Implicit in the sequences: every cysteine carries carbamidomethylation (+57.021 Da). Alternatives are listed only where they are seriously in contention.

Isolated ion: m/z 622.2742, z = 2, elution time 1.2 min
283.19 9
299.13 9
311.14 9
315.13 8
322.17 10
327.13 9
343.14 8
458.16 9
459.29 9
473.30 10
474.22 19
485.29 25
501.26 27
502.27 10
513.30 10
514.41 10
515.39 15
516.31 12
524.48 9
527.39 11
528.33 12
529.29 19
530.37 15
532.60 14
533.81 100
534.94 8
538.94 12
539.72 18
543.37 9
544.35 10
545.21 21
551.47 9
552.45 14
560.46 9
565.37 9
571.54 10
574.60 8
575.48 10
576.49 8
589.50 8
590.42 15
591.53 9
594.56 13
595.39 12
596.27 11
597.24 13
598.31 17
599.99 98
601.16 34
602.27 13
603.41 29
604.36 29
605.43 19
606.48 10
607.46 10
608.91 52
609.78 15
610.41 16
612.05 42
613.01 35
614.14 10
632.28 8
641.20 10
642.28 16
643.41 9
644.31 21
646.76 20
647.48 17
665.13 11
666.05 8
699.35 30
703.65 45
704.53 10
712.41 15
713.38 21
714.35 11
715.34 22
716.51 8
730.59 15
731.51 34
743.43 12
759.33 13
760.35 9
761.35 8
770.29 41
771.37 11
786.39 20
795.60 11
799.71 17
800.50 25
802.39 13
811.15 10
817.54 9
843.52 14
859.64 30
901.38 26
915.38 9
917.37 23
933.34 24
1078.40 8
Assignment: YFM(+31.99)AVDYRF
Confidence: 85%
Modifications: dioxidation on M3; Monoisotopic mass: 1242.5379 Da; Precursor mass error: -3.3 ppm; Share of listed intensity explained: 14%; Neutral mass: 1242.534 Da; Residues the ladder does not order: Y1-F2
Fragment matches: y6 = 770.29 | y5 = 699.35 | y3 = 485.29 | y7 = 933.34 | b4 = 545.21 | b5 = 644.31 | b3 = 474.22 | b6 = 759.33 | y6+i = 771.37 | y2 = 322.17 | y7-H2O = 915.38 | b2 = 311.14 | a2 = 283.19 | b8 = 1078.40

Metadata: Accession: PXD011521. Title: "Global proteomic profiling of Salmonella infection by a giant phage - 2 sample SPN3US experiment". Digestion: trypsin. Instrument | LTQ Orbitrap Velos. Expect fragment mass errors of up to 0.5 m/z.